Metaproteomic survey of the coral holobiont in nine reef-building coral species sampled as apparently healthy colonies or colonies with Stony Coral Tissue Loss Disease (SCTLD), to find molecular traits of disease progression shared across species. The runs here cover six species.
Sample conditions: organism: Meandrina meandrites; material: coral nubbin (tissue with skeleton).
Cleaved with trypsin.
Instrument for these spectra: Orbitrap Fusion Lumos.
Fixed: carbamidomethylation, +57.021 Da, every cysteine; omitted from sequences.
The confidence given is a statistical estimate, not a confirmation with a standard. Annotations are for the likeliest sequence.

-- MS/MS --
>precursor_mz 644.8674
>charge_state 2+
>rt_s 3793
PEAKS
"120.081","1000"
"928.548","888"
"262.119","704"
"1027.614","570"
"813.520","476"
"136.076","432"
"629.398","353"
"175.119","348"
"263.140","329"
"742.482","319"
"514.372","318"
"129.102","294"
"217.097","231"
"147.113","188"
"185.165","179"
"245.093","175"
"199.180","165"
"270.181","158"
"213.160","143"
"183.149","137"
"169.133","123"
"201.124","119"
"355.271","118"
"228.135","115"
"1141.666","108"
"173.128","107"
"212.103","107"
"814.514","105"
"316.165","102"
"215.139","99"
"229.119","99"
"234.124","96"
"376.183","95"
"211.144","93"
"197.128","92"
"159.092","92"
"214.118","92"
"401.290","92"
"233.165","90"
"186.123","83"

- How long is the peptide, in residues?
  Residues: 11.

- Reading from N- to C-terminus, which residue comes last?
  Arginine, R.

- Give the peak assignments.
  F immonium 120.081; y1 175.119; NV-CO internal 186.123; ID-CO internal 201.124; NV internal 214.118; ID internal 229.119; a2 234.124; b2-NH3 245.093; b2 262.119; y3 401.290; y4 514.372; y5 629.398; y6 742.482; y7 813.520; y8 928.548; y9 1027.614; y10 1141.666

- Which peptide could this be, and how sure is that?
  FNVDAIDILIR
Assignment confidence: 0.99

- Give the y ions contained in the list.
  y1, y3, y4, y5, y6, y7, y8, y9 and y10.